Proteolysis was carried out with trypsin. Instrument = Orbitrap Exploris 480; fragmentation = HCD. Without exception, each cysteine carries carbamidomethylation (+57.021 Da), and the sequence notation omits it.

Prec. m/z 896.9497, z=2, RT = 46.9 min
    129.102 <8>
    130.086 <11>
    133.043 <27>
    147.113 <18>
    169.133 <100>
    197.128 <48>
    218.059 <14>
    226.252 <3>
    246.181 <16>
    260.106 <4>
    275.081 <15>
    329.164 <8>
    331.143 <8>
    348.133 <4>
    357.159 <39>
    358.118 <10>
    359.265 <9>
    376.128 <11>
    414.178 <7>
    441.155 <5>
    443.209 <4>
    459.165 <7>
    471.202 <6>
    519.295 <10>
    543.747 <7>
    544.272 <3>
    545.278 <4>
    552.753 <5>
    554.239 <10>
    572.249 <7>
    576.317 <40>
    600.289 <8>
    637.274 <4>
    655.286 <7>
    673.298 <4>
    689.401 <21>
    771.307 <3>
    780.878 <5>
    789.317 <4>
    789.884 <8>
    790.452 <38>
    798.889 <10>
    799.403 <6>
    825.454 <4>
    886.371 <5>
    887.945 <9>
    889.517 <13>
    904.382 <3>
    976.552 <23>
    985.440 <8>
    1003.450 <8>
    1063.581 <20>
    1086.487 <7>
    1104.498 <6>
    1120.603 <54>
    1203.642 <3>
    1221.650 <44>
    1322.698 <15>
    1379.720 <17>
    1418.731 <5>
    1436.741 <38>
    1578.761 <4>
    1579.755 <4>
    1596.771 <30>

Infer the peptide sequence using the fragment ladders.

Converting the precursor at m/z 896.9497 (2+) to neutral mass gives 1791.885 Da.

y series read C-terminus first; origin at water plus a proton (19.018):
y1 147.113: +128.095 = K
y2 246.181: +99.068 = V
y3 359.265: +113.084 = L/I
y4 519.295: +160.030 = C(+57.02)
y5 576.317: +57.022 = G
y6 689.401: +113.084 = L/I
y7 790.452: +101.051 = T
y8 889.517: +99.065 = V
y9 976.552: +87.035 = S
y10 1063.581: +87.029 = S
y11 1120.603: +57.022 = G
y12 1221.650: +101.047 = T
y13 1322.698: +101.048 = T
y14 1379.720: +57.022 = G
y15 1436.741: +57.021 = G
y16 1596.771: +160.030 = C(+57.02)
From the last y ion to the intact peptide (MH+): 196.12 = a gap (could be P + V, in either order)

The b ions, taken from the N-terminus, build up from a proton (1.007):
b2 197.128: +196.121 = a gap (could be P + V, in either order)
b3 357.159: +160.031 = C(+57.02)
b4 414.178: +57.019 = G
b5 471.202: +57.024 = G
b6 572.249: +101.047 = T
b7 673.298: +101.049 = T
b(n) 904.382: +231.084 = a gap (could be A + C(+57.02), in either order)
b(n) 1003.450: +99.068 = V
b(n) 1104.498: +101.048 = T

Result: <196.121>CGGTTGSSVTLGCLVK, incomplete where a mass is shown. I and L are not distinguished.

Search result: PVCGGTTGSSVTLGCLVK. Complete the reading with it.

The gap of 196.121 is PV, calculated 196.121.
Whole peptide: calculated 1791.886 Da, measured 1791.885.

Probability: 99%
Peak labels: y1-H2O (129.10); y1-NH3 (130.09); imm. C(cam) (133.04); y1 (147.11); a2 (169.13); b2 (197.13); int. CG (218.06); y2 (246.18); int. VC (260.11); int. CGG (275.08); a3 (329.16); int. LGC (331.14); b3 (357.16); y3 (359.27); int. CGGT (376.13); b4 (414.18); a5 (443.21); b5 (471.20); y4 (519.30); b6-H2O (554.24); b6 (572.25); y5 (576.32); b7-H2O (655.29); b7 (673.30); y6 (689.40); y16-H2O²⁺ (789.88); y7 (790.45); y16²⁺ (798.89); b10-H2O (886.37); prec-H2O²⁺ (887.95); y8 (889.52); b10 (904.38); y9 (976.55); b11-H2O (985.44); b11 (1003.45); y10 (1063.58); b12-H2O (1086.49); b12 (1104.50); y11 (1120.60); y12-H2O (1203.64); y12 (1221.65); y13 (1322.70); y14 (1379.72); y15-H2O (1418.73); y15 (1436.74); y16-H2O (1578.76); y16-NH3 (1579.76); y16 (1596.77)